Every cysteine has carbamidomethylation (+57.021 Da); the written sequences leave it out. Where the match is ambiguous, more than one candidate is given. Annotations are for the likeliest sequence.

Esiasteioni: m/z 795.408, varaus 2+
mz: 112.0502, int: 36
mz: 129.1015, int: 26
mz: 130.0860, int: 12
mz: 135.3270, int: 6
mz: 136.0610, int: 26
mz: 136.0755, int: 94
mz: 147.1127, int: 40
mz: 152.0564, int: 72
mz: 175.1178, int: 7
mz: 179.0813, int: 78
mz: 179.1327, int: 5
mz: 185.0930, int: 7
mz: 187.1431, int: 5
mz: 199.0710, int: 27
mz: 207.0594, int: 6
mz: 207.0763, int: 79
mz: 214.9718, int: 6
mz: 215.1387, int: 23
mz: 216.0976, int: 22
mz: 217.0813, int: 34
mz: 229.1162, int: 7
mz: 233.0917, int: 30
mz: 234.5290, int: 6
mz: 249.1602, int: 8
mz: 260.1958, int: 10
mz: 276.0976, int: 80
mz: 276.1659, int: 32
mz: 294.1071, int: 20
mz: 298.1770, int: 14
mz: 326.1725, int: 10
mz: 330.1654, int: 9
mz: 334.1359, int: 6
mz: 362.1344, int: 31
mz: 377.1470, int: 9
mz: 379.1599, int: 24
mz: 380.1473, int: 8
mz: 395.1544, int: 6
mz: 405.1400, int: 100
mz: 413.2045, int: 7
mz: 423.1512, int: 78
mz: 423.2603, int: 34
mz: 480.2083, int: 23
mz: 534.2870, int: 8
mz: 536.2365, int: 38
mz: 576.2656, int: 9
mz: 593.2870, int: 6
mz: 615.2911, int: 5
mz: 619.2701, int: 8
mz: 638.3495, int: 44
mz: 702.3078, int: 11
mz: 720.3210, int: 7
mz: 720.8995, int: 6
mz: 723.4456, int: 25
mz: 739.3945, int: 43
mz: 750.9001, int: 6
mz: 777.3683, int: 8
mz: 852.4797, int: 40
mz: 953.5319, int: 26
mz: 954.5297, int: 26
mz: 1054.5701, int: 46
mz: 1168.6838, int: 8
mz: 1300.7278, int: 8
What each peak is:
147.1127: y1
260.1958: y2
423.2603: y3
638.3495: y5
739.3945: y6
852.4797: y7
953.5319: y8
1054.5701: y9
207.0763: b1
294.1071: b2
423.1512: b3
536.2365: b4
129.1015: y1-H2O
130.0860: y1-NH3
534.2870: y4-NH3
276.0976: b2-H2O
405.1400: b3-H2O
619.2701: b5-H2O
720.3210: b6-H2O
179.0813: a1
395.1544: a3
187.1431: internal-LT-CO
199.0710: internal-SE-H2O
215.1387: internal-LT
216.0976: internal-SQ
217.0813: internal-SE
330.1654: internal-SEL
379.1599: internal-SQY
480.2083: internal-TSQY
136.0755: immonium Y
954.5297: y8 iso1
Likeliest peptide: [+43.0058]-YSELTTLTSQYIK
P(correct): 0.99
Alternatives: n/a
Formula: C71H112N16O25
Intensity explained: 72%
Cleavages seen: 11 of 12
Taxon: Homo sapiens
Measured neutral mass: 1588.801 Da

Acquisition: The origin of the sample is Homo sapiens. Sample details: material: lung tissue; clinical group: lung squamous cell carcinoma tumor; method: label-free LC-MS/MS, Q Exactive, basic reversed-phase fractionation; fraction: bRPLC fraction 05. How were the ions fragmented? By HCD.